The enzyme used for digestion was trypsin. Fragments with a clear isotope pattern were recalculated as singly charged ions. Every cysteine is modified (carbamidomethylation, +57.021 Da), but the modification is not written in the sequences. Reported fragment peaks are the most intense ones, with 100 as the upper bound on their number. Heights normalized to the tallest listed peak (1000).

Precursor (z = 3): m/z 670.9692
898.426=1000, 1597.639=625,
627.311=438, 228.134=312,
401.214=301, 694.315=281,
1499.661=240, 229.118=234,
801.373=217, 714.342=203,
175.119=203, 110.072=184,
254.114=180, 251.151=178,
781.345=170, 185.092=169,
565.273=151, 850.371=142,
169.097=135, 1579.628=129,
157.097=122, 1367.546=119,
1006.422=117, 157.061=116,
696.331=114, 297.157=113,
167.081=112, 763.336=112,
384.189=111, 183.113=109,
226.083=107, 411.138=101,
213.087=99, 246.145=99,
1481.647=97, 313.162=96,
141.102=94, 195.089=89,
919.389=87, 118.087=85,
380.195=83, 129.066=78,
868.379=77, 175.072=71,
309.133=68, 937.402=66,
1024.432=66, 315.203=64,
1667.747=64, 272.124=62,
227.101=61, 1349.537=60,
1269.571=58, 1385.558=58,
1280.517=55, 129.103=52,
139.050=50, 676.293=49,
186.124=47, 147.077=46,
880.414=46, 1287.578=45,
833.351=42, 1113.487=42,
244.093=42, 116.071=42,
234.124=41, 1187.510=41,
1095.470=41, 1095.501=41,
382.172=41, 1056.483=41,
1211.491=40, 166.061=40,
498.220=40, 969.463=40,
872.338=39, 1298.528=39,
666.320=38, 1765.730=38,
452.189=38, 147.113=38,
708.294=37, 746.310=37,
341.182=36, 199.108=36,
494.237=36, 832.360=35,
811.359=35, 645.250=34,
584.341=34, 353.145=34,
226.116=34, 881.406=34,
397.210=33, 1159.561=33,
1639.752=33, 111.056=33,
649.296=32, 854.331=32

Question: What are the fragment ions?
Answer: 175.119 y1+ +R; 401.214 y3+ +PE; 627.311 y5+ +PE; 714.342 y6+ +S; 801.373 y7+ +S; 898.426 y8+ +P; 969.463 y9+ +A; 251.151 b2+ +LH; 380.195 b3+ +E; 494.237 b4+ +N; 565.273 b5+ +A; 694.315 b6+ +E; 781.345 b7+ +S; 868.379 b8+ +S; 1113.487 b11+ +SSA; 1481.647 b15+; 384.189 y3-NH3+; 696.331 y6-H2O+; 880.414 y8-H2O+; 881.406 y8-NH3+; 1499.661 y15-H2O+; 763.336 b7-H2O+; 382.172 b7-H2O++; 850.371 b8-H2O+; 937.402 b9-H2O+; 1024.432 b10-H2O+; 1095.470 b11-H2O+; 666.320 a6+; 141.102 int. AP-CO; 147.077 int. SS-CO; 157.061 int. SS-H2O; 157.097 int. PS-CO; 167.081 int. PS-H2O; 169.097 int. AP; 175.072 int. SS; 185.092 int. PS; 199.108 int. PE-CO; 226.083 int. EN-H2O; 227.101 int. PE; 244.093 int. EN; 254.114 int. PSS-H2O; 272.124 int. PSS; 452.189 int. HENA; 498.220 int. PSSPE; 110.072 Imm-H

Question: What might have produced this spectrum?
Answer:
1) LHENAESSSSAPSSPEPER: near certain

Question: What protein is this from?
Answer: Spectrin beta chain, non-erythrocytic 1 (LOC118278469, A0A9R0E5Y1, Spodoptera frugiperda), residues 3864 to 3882; it is shared, with other genes numbering 2.

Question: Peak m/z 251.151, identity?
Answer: m/z 251.151, ion b2+, the first 2 residues (LH), charge 1+.

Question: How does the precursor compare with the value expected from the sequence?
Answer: The computed m/z is 670.9715; the error is therefore -3.4 ppm.